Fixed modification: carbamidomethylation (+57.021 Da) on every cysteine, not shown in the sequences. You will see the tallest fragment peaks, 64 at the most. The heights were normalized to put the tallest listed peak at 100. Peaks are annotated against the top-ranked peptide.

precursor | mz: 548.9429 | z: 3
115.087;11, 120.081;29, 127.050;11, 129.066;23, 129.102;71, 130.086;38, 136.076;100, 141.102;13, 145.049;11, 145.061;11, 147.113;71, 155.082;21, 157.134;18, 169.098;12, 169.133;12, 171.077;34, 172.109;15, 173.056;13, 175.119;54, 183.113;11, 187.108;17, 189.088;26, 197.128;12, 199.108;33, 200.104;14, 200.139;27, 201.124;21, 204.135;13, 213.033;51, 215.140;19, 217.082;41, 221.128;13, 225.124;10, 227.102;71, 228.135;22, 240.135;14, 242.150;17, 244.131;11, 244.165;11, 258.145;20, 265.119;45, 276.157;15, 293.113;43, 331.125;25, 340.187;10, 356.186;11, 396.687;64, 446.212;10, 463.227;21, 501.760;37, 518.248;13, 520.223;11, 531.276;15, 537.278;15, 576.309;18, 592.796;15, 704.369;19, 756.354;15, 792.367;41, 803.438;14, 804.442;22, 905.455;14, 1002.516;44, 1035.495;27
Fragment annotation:
ion	m/z
y1	147.113
y2	276.157
y4	520.223
y8	905.455
y9	1002.516
y9^2	501.760
y10^2	537.278
b2	217.082
b3	331.125
y1-H2O	129.102
y1-NH3	130.086
y2-H2O	258.145
y11-NH3^2	592.796
a2	189.088
Putative peptide: TDNLQAPGSIKDEEK, probability 99%
PTMs: none
Molecular formula: C68H113N19O28
Calculated mass: 1643.8002 Da
Mass error: +4.0 ppm
Explained intensity: 27%
Protein match: Inactive angiotensin-converting enzyme-related protein (acn-1, Q18581)
Position in protein: 166-180
Neutral mass: 1643.807 Da
Order not shown by the fragments: T1-D2, L4-Q5, G8-K11, D12-E13

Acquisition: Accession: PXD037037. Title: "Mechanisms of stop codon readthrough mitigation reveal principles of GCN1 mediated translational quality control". Species in the dataset: Caenorhabditis elegans and Homo sapiens. Protease for the digest: trypsin. Acquisition details: instrument Q Exactive HF, fragmentation HCD.